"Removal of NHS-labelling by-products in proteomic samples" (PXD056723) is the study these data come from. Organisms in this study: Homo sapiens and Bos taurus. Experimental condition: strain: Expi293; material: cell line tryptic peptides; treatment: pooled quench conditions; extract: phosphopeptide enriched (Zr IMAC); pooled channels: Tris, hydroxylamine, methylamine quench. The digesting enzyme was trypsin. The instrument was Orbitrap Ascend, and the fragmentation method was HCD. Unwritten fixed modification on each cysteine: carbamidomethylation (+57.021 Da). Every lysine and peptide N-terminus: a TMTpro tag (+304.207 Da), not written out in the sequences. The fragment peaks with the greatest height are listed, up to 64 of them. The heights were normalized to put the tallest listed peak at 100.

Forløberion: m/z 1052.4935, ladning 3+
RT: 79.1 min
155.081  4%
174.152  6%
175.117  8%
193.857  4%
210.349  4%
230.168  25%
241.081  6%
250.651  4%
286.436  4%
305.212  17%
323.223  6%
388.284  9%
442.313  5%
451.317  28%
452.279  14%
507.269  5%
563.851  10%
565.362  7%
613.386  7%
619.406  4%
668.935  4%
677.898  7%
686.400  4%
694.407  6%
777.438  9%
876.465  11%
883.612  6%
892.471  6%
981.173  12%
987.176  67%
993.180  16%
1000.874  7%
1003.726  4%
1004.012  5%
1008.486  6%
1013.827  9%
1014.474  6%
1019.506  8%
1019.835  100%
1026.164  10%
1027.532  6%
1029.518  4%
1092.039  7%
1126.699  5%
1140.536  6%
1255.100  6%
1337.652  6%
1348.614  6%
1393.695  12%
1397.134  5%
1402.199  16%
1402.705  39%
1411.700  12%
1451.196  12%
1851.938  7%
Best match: FLET[Phospho]DS[Phospho]EEEQEEVNEKK - 0.99
Mods: phosphorylation on T4 and phosphorylation on S6
Calculated mass: 3154.4818 Da
Intensity explained: 36%
Bonds covered: 7 of 16
Protein's organism: Homo sapiens
Observed mass: 3154.459 Da
Order not fixed by the main ion series: T4-E12, N14-E15
Peak identities:
parent-H3PO4^3 1019.84
y_1 451.32
tag ion 305.21
b_1 452.28
y_4^2 563.85
b_4-H3PO4 777.44
b_2 565.36
y_5^2 613.39
y_13-H3PO4^2 1092.04
b_3 694.41
y_2 883.61
b_5-H3PO4 892.47
y_4 1126.70
y_2^2 442.31